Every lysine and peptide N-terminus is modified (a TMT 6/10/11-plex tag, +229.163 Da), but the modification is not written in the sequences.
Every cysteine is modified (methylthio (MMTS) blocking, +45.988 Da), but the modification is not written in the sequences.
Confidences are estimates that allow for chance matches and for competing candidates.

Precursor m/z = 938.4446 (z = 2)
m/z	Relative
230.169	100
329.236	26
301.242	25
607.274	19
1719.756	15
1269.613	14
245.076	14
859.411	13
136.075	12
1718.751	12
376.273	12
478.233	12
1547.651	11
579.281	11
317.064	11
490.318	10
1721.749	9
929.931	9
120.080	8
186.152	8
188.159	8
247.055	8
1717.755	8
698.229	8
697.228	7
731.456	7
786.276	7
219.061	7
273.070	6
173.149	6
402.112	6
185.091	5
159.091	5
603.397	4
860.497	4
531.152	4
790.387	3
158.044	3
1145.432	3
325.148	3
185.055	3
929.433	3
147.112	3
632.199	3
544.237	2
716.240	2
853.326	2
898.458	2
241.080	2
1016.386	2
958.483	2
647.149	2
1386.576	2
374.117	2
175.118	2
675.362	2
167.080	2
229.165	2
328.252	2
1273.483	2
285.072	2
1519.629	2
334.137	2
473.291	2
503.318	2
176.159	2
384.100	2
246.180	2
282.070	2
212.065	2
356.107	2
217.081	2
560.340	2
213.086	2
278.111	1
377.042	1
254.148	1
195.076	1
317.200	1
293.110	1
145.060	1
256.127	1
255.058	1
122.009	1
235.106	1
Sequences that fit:
  VCEPCYEQLNK, probability 0.99
Formula: C74[13C]8H132N16[15N]2O23S4
Share of listed intensity explained: 54%
Bond coverage: 9 of 10
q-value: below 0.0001
Neutral mass: 1874.875 Da
Peak labels: 376.273 is y1 | 490.318 is y2 | 603.397 is y3 | 731.456 is y4 | 860.497 is y5 | 1269.613 is y8 | 1547.651 is y10 | 329.236 is b1 | 478.233 is b2 | 607.274 is b3 | 853.326 is b5 | 1016.386 is b6 | 1145.432 is b7 | 1273.483 is b8 | 1386.576 is b9 | 473.291 is y2-17 | 301.242 is a1 | 579.281 is a3 | 929.433 is precursor-18^2+ | 929.931 is precursor-17^2+ | 136.075 is Imm-Y | 230.169 is intact tag

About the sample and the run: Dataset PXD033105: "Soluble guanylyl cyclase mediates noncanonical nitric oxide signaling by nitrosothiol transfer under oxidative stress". Species listed for the study: Mus musculus and Rattus norvegicus. The study asks how soluble guanylyl cyclase (GC1) alpha subunit transfers nitrosothiols to other proteins (transnitrosation) under oxidative stress, including to oxidized thioredoxin 1 and RhoA. Cysteine S-nitrosation targets were identified by TMT-labelled quantitative proteomics with biotin-switch enrichment of modified peptides. Peptides were generated by digestion with trypsin. Instrument = Q Exactive HF.